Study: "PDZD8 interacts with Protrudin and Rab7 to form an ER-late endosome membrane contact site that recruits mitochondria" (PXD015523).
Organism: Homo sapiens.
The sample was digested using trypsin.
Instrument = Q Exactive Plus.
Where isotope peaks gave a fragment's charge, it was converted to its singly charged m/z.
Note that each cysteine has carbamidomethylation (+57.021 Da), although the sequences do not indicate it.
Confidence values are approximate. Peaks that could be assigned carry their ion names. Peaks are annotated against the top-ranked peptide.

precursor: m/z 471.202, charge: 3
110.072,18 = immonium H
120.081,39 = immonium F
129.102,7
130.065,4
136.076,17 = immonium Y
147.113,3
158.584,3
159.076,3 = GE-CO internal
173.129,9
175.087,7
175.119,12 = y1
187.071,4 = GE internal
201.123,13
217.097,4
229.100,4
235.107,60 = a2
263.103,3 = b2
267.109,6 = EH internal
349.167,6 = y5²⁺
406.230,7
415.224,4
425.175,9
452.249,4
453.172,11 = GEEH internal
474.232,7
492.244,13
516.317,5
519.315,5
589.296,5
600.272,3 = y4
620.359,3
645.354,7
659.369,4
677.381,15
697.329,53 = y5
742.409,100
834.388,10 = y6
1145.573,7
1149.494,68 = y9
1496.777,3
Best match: DFGEEHPFYDR
Confidence: confident, 99%
Alternative assignments: n/a
Modified residues: none | Explained intensity: 55% | Source protein: U3 small nucleolar RNA-associated protein 25 homolog (UTP25, Q68CQ4)